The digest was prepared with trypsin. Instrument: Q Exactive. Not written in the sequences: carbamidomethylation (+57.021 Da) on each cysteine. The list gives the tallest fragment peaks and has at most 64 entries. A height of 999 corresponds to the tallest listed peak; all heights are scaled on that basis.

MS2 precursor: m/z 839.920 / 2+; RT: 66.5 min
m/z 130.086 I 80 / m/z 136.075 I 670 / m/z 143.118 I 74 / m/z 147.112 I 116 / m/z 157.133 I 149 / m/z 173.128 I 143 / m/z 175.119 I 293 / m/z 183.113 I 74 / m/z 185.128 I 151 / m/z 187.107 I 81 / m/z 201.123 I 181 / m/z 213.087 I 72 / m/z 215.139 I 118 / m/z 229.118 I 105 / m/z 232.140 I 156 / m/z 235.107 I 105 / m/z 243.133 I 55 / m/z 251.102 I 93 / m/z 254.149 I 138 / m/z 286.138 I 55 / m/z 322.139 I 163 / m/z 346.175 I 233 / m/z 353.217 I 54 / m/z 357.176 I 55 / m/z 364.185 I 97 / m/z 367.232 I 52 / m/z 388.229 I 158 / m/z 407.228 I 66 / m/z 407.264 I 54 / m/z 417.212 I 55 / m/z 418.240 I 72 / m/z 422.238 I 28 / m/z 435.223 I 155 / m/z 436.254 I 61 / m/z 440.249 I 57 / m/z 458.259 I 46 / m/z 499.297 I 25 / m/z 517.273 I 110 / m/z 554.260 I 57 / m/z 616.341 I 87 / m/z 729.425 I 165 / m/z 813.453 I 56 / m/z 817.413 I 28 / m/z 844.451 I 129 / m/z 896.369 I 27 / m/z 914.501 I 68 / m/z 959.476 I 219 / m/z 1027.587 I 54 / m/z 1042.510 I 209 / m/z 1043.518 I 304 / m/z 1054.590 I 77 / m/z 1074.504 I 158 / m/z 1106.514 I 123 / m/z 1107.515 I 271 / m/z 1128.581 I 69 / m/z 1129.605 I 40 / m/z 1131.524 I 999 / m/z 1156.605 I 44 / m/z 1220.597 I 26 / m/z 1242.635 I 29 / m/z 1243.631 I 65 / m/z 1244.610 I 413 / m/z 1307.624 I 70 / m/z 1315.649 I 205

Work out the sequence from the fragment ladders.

Precursor m/z 839.920, charge 2+, neutral mass 1677.825 Da.

Starting from water plus a proton (19.018), the y series reads from the C-terminus:
y1 175.119: +156.101 = R
y2 232.140: +57.021 = G
y ion 388.229: +156.089 = tentatively R, or G + V, order unknown
y ion 517.273: +129.044 = E
y ion 616.341: +99.068 = V
y ion 729.425: +113.084 = L/I
y ion 844.451: +115.026 = D
y ion 959.476: +115.025 = D
y ion 1074.504: +115.028 = D
y ion 1131.524: +57.020 = G
y ion 1244.610: +113.086 = L/I
y ion 1315.649: +71.039 = A
Whole peptide (MH+) minus the last y ion: 363.18 = an unassigned stretch

b ions in order from the N-terminus, measured from a proton (1.007):
b2 201.123: +200.116 = tentatively L/I + S, or T + V, order unknown
b3 364.185: +163.062 = Y
b4 435.223: +71.038 = A

That gives <gap 200.116>YALGDDDLVE<gap 156.089>GR; these steps do not settle the rest. Read L as L or I.

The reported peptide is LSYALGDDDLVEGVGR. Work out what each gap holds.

LS weighs 200.116, for the gap of 200.116.
GV weighs 156.090, for the gap of 156.089.
Whole peptide: calculated 1677.821 Da, measured 1677.825.

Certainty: confident
Peaks accounted for:
  175.119 y1 +R
  232.140 y2 +G
  388.229 y4 +GV
  517.273 y5 +E
  616.341 y6 +V
  729.425 y7 +L
  844.451 y8 +D
  959.476 y9 +D
  1074.504 y10 +D
  1131.524 y11 +G
  1244.610 y12 +L
  1315.649 y13 +A
  201.123 b2 +LS
  364.185 b3 +Y
  435.223 b4 +A
  183.113 b2-H2O
  346.175 b3-H2O
  417.212 b4-H2O
  173.128 a2
  407.228 a4
  157.133 int. AL-CO
  185.128 int. AL
  229.118 int. DL
  235.107 int. YA
  251.102 int. SY
  286.138 int. LGD
  322.139 int. SYA
  357.176 int. ALGD
  136.075 imm(Y)